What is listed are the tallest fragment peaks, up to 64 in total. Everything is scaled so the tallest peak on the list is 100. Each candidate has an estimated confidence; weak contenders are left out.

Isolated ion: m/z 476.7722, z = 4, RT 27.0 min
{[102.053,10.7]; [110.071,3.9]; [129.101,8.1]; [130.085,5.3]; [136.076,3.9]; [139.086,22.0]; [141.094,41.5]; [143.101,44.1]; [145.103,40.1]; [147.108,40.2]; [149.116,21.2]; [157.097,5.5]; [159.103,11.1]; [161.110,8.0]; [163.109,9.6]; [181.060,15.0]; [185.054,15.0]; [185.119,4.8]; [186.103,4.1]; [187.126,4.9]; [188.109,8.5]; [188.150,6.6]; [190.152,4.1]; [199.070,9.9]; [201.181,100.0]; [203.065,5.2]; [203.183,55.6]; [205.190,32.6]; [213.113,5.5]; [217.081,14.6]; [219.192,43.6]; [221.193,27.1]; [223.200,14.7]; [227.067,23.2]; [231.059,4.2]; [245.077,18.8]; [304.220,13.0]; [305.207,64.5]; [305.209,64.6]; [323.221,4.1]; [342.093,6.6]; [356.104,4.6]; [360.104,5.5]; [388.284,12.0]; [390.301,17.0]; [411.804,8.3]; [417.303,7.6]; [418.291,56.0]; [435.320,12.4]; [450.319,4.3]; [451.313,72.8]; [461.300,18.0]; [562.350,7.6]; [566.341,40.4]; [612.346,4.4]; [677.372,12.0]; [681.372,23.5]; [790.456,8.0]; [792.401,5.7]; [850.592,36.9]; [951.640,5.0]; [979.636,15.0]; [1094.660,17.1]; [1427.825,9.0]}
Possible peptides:
* [+304.2054]-IK[+304.2054]EDEDDK[+304.2054] | 0.99
Elemental formula: C61[13C]21H138N19[15N]3O28
Calculated monoisotopic mass: 1903.0666 Da
Matched intensity: 31%
Backbone bonds with an ion: 7 of 7
Fragment assignments:
451.313	y1
305.209	tag ion
418.291	b1
566.341	y2
850.592	b2
681.372	y3
1094.660	b4
390.301	a1
979.636	b3
677.372	internal K[+304.2054]ED
102.053	imm. E
342.093	internal DED-18
792.401	y4-18
360.104	internal DED
951.640	a3
612.346	b5(2+)

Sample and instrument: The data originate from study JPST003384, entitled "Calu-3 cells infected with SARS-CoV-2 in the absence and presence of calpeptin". The sample was obtained from Homo sapiens. Recorded for this sample: strain: Calu-3; material: cells. Digestion of the proteins employed trypsin. The spectra were recorded on TripleTOF 5600.